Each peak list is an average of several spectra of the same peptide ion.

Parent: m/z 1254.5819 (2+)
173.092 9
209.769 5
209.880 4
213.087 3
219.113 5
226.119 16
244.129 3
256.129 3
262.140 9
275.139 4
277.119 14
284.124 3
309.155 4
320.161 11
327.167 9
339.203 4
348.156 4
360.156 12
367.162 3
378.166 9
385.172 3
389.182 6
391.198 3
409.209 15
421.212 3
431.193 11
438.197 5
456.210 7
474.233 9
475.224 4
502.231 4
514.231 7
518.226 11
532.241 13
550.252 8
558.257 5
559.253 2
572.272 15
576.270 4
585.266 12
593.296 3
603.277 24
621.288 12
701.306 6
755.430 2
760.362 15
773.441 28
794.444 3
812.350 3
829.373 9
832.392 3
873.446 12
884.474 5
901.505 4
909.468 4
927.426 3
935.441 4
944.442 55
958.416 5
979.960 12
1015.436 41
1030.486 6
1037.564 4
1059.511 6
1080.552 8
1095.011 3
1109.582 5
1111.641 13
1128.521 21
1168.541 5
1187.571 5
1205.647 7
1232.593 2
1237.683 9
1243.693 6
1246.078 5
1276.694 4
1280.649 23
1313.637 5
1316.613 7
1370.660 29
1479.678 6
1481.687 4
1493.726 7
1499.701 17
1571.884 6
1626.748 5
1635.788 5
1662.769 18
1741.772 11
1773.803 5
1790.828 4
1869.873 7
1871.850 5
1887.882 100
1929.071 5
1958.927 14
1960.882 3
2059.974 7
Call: TAFETAPQYEGKIGEQEYFDKG
Match probability: 0.95
Alternative assignments: TAFETAPQYEGKGIEQEYFDKG (0.05)
These differ by one swap of neighbours.
Mods: none | Elemental formula: C113H162N26O39 | Calculated monoisotopic mass: 2507.1492 Da | Source protein: Ketol-acid reductoisomerase (NADP(+)) (ilvC, P05793) | Taxon: Escherichia coli | Order not fixed by the main ion series: T1-A2, K12-G14, E15-G22
Interpreted peaks (best match):
b2	173.09
int(AF)	219.11
int(PQ)	226.12
int(DK)	244.13
int(FE)	277.12
b3	320.16
int(AFE)	348.16
int(FET-18)	360.16
int(FET)	378.17
int(PQY)	389.18
int(FDK)	391.20
b4-18	431.19
int(PQYE)	518.23
b5-18	532.24
b5	550.25
a6	593.30
b6-18	603.28
b6	621.29
b8-17	829.37
y16-18^2+	935.44
y16^2+	944.44
y17^2+	979.96
y8	1015.44
y18^2+	1030.49
y19^2+	1095.01
y20^2+	1168.54
precursor-17^2+	1246.08
y11	1313.64
y12	1370.66
y13-18	1481.69
b14	1493.73
y13	1499.70
y14	1662.77
y15-17	1773.80
y15	1790.83
y16-18	1869.87
y16	1887.88
y17	1958.93
y18	2059.97

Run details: The specimen is from Escherichia coli. Precursors were fragmented using HCD.